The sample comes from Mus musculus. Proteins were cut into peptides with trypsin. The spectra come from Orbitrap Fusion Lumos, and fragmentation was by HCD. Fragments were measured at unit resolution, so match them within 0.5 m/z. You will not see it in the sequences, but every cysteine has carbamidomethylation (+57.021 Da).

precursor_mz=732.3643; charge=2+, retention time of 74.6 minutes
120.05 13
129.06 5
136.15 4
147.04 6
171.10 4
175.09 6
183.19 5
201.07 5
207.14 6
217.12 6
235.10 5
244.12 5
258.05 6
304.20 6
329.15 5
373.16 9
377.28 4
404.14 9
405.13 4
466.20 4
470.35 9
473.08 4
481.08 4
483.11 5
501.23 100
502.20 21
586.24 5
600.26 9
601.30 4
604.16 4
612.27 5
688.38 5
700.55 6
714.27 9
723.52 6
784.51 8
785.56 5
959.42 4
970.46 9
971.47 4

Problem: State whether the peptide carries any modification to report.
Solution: Nope.

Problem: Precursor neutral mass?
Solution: 1462.714 Da, obtained as 2 × (m/z − 1.00728).

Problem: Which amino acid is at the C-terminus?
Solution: K (lysine).

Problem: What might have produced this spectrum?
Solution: FSSTAGEALVPPCK (99%)

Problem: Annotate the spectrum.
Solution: 501.23: y4, 502.20: y4 isotope, 970.46: y9, 404.14: y3, 600.26: y5, 784.51: y7, 147.04: y1, 207.14: a2, 304.20: b3-H2O, 217.12: b2-H2O, 785.56: y7 isotope, 129.06: y1-H2O, 235.10: b2, 483.11: y4-H2O, 971.47: y9 isotope, 601.30: y5 isotope, 466.20: a5

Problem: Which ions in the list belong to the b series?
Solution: b2.

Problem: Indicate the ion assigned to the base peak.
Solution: The ion y4 gives the peak at m/z 501.23; it corresponds to the last 4 residues (PPCK), charge 1+.

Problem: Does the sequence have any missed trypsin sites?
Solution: Zero.

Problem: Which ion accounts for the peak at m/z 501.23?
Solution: m/z: 501.23 | Ion: y4 | Description: the last 4 residues (PPCK), charge 1+